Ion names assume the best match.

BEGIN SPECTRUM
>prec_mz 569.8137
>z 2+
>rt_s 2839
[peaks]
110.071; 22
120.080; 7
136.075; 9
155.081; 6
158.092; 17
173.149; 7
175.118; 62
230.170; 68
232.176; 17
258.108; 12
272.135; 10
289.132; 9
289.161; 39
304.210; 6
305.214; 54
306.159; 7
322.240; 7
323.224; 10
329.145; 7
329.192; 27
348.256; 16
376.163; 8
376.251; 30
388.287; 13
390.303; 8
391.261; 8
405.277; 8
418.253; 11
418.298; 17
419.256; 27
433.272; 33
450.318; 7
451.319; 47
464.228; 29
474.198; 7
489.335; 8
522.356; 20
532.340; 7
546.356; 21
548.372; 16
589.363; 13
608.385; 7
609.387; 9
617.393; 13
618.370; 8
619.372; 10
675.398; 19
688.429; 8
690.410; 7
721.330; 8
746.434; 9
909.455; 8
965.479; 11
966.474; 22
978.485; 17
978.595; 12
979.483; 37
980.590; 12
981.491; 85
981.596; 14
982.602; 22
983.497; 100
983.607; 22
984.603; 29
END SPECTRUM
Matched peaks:
175.118,y1
305.214,whole tag
464.228,y4
546.356,b2
675.398,b3
158.092,y1-NH3
418.298,b1
746.434,b4
289.132,y2-NH3
721.330,y6
390.303,a1
376.163,y3-NH3
306.159,y2
Candidate peptides:
* (tmtpro)-LQEASMR 98%
Monoisotopic mass: 1137.6137 Da | Error: -0.7 ppm | Share of listed intensity explained: 22% | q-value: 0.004 | Precursor neutral mass: 1137.613 Da | Residues the ladder does not order: none

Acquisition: Taxonomy: Mus musculus. Sample details: material: chondrocytes; extract: total protein (unenriched); fraction: 12. Proteins were subjected to digestion with trypsin. Measurements were performed with Orbitrap Fusion Lumos as the instrument.